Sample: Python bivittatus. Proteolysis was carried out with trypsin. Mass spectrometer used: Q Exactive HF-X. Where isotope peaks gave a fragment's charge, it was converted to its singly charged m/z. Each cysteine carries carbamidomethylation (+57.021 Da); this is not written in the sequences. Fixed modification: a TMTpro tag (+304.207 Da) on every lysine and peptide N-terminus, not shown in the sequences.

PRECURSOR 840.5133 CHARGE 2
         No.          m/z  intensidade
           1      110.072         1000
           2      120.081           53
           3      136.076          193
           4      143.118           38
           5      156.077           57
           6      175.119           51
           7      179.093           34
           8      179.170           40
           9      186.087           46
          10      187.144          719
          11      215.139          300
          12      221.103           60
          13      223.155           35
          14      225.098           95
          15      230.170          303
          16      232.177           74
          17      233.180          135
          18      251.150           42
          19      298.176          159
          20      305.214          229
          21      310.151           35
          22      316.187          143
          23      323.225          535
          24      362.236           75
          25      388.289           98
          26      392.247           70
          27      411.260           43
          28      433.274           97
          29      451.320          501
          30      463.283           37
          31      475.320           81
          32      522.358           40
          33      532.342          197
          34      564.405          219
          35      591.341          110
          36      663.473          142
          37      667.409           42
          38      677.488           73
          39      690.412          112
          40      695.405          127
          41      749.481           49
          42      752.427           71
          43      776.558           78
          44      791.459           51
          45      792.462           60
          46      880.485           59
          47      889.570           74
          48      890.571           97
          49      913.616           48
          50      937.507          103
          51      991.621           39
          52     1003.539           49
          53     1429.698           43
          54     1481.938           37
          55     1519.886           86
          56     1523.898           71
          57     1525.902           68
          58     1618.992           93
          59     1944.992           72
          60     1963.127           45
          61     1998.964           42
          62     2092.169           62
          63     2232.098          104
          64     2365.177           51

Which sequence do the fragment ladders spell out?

The 2+ precursor at m/z 840.5133 corresponds to a neutral mass of 1679.012 Da.

y ions read from the C-terminal end; the starting point is water plus a proton (19.018):
y1 451.320: +432.302 = K(+304.21)
y2 564.405: +113.085 = L/I
y3 677.488: +113.083 = L/I
y5 889.570: +212.082 = perhaps D + P (order unknown)
Remaining mass between the last y ion and MH+: 790.45 = an unresolved gap

The b ladder begins at 1.007 (a proton) and is read from the N-terminus:
b1 392.247: +391.240 = S with the terminal +304.21
b2 463.283: +71.036 = A
b3 591.341: +128.058 = Q
b4 690.412: +99.071 = V
b5 791.459: +101.047 = T
b7 1003.539: +212.080 = perhaps D + P (order unknown)
MH+ - H2O - last b ion: 658.47 = an unresolved gap

Sequence with mass gaps: SAQVT<212.080>LLK. I and L are not distinguished.

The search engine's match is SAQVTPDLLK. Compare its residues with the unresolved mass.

212.080 = PD (calculated 212.080)
The peptide's calculated mass is 1679.011 Da.

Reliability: 0.99
Peak assignments: tag ion (305.214), b1+ (392.247), y1+ (451.320), b2+ (463.283), y2+ (564.405), b3+ (591.341), y3+ (677.488), b4+ (690.412), b5+ (791.459), y5+ (889.570), b7+ (1003.539)